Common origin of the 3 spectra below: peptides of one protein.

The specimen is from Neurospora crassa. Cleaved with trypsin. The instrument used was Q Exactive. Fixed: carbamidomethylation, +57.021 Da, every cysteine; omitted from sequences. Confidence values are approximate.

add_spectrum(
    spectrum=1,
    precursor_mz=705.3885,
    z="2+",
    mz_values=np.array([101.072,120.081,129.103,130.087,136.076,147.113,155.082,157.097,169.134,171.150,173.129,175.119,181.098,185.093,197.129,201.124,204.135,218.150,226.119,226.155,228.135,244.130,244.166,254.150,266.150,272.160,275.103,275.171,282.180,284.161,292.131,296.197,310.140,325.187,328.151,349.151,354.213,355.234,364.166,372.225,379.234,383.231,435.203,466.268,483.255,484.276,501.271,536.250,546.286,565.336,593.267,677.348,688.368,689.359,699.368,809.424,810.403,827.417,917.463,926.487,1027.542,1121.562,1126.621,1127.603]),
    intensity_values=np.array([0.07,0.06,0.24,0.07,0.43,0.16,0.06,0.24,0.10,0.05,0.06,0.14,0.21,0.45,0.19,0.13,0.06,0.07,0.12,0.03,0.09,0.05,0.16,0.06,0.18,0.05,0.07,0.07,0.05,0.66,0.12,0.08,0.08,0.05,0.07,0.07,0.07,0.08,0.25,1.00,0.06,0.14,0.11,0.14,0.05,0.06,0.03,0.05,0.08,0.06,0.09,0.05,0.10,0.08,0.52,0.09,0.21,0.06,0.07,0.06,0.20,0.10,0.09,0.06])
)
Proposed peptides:
1. SPVVTVQPTEPGAK: 99%
Assigned peaks: 101.072 [Q immonium]; 129.103 [y1-H2O]; 130.087 [y1-NH3]; 147.113 [y1]; 155.082 [internal PG]; 157.097 [a2]; 169.134 [internal PV-CO]; 185.093 [b2]; 197.129 [internal PV]; 201.124 [y2-NH3]; 218.150 [y2]; 226.119 [internal QP]; 228.135 [internal VQ]; 266.150 [b3-H2O]; 275.171 [y3]; 284.161 [b3]; 296.197 [internal PVV]; 310.140 [internal PTE-H2O]; 325.187 [internal VQP]; 328.151 [internal PTE]; 354.213 [y4-H2O]; 355.234 [a4]; 372.225 [y4]; 383.231 [b4]; 466.268 [b5-H2O]; 483.255 [y5-H2O]; 484.276 [b5]; 501.271 [y5]; 565.336 [b6-H2O]; 699.368 [y7]; 809.424 [y8-H2O]; 810.403 [y8-NH3]; 827.417 [y8]; 926.487 [y9]; 1027.542 [y10]; 1126.621 [y11]

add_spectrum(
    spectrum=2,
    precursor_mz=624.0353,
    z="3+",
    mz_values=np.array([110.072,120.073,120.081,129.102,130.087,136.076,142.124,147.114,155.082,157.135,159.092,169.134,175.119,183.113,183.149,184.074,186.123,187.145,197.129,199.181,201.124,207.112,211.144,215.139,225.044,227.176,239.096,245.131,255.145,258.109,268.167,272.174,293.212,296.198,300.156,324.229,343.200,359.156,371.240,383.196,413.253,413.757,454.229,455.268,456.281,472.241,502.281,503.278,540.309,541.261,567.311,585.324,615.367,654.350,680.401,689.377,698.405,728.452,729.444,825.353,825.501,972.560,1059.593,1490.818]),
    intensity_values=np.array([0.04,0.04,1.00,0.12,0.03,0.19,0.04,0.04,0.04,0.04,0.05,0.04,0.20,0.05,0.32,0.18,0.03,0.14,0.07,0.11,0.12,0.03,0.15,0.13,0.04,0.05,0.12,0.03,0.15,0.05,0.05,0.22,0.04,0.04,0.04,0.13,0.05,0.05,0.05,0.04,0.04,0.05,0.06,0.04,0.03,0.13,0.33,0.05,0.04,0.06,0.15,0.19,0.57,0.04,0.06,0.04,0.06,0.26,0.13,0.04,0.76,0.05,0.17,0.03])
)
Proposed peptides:
1. LTAADILISFPLLMVPR: 99%
Assigned peaks: 120.081 [F immonium]; 175.119 [y1]; 183.113 [internal IS-H2O]; 183.149 [internal PL-CO]; 186.123 [y3^2]; 187.145 [a2]; 197.129 [b2-H2O]; 199.181 [internal IL-CO]; 201.124 [internal IS]; 211.144 [internal PL]; 215.139 [b2]; 227.176 [internal IL]; 245.131 [internal LM]; 255.145 [y2-NH3]; 258.109 [internal AAD]; 268.167 [b3-H2O]; 272.174 [y2]; 300.156 [internal ADI]; 324.229 [internal PLL]; 359.156 [internal TAAD]; 371.240 [y3]; 413.253 [y7^2]; 454.229 [b5-H2O]; 455.268 [internal PLLM]; 472.241 [b5]; 502.281 [y4]; 567.311 [b6-H2O]; 585.324 [b6]; 615.367 [y5]; 680.401 [b7-H2O]; 698.405 [b7]; 728.452 [y6]; 825.501 [y7]; 972.560 [y8]; 1059.593 [y9]

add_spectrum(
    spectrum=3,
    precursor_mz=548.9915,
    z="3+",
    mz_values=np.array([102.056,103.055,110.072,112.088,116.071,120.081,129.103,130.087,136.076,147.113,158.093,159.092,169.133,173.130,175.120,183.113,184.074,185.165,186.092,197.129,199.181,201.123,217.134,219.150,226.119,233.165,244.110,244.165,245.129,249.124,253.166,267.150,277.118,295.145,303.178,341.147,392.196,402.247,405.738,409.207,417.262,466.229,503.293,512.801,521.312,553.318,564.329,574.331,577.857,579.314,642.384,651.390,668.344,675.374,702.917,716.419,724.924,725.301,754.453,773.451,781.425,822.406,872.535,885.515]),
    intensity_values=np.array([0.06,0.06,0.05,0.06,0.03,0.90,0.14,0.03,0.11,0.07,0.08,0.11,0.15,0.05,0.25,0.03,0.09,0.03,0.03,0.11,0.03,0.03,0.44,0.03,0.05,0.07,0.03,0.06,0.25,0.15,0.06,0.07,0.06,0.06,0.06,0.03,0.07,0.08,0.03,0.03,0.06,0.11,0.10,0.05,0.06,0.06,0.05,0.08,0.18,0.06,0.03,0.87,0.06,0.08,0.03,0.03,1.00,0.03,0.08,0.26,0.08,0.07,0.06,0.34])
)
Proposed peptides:
1. VPFFIRPITATVAGR: 99%
Assigned peaks: 112.088 [R-NH3 immonium]; 120.081 [F immonium]; 158.093 [y1-NH3]; 169.133 [a2]; 173.130 [internal TV-CO]; 175.120 [y1]; 183.113 [internal TV-H2O]; 197.129 [b2]; 201.123 [internal TV]; 217.134 [internal PF-CO]; 245.129 [internal PF]; 267.150 [internal FF-CO]; 295.145 [internal FF]; 303.178 [y3]; 392.196 [internal PFF]; 402.247 [y4]; 417.262 [internal FIR]; 503.293 [y5]; 512.801 [y10-NH3^2]; 521.312 [y10^2]; 564.329 [internal FFIR]; 574.331 [y6]; 577.857 [y11^2]; 642.384 [y12-H2O^2]; 651.390 [y12^2]; 675.374 [y7]; 716.419 [y13-NH3^2]; 724.924 [y13^2]; 773.451 [y14^2]; 885.515 [y9]

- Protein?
  Glutathione S-transferase (NCU05706, Q7SBN2).

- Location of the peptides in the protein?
  SPVVTVQPTEPGAK (60-73), VPFFIRPITATVAGR (149-163), LTAADILISFPLLMVPR (199-215).

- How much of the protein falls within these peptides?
  46/264 residues (17%).